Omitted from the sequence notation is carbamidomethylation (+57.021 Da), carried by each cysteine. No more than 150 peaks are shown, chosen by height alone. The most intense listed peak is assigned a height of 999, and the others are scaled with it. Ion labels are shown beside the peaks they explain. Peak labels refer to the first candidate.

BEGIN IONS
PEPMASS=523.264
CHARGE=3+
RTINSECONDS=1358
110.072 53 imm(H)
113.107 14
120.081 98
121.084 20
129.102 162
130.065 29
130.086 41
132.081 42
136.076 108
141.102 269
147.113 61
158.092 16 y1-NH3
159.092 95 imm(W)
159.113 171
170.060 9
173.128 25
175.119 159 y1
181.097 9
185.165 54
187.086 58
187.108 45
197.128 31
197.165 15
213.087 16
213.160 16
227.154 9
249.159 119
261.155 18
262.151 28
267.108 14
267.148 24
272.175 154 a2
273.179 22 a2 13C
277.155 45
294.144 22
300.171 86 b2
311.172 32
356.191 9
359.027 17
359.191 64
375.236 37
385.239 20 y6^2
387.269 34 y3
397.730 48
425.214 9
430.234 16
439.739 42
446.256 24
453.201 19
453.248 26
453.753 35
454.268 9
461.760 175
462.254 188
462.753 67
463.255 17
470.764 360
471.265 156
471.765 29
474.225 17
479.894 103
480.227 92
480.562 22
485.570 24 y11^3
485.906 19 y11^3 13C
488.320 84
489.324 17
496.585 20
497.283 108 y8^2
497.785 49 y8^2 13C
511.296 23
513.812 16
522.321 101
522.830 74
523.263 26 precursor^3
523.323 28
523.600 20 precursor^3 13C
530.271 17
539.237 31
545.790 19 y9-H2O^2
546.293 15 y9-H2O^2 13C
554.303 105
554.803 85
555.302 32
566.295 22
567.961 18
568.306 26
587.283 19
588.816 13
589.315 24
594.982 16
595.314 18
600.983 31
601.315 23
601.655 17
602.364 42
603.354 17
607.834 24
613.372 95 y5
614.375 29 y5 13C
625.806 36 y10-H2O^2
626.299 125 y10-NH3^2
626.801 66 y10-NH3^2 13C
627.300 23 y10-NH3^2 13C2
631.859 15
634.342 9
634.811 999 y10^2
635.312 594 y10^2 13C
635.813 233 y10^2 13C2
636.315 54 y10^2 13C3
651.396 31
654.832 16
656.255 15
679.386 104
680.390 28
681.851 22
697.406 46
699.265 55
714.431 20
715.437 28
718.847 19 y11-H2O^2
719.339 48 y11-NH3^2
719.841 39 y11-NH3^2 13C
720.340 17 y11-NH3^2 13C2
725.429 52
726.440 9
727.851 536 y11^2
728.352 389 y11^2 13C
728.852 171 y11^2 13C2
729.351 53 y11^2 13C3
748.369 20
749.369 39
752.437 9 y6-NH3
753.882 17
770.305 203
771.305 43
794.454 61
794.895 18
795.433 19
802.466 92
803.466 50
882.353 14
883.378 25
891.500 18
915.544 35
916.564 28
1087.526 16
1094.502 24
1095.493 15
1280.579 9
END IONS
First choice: LWCN[Deamidated]SHRPELVR
Confidence in the match: confident
Calculated mass: 1566.7725 Da | Protein: Aldo-keto reductase family 1 member C1 (AKR1C1, Q04828) | Organism: Homo sapiens | Precursor neutral mass: 1566.770 Da | Order not shown by the fragments: C3-N4, S5-H6, P8-E9, L10-V11

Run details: Source organism: Homo sapiens. Sample details: run type: fraction series; strain: MHCC97H; material: cells; health: hepatocellular carcinoma; method: Q Exactive, data-dependent LC-MS/MS; fraction: fraction 9. Peptide fragmentation: HCD.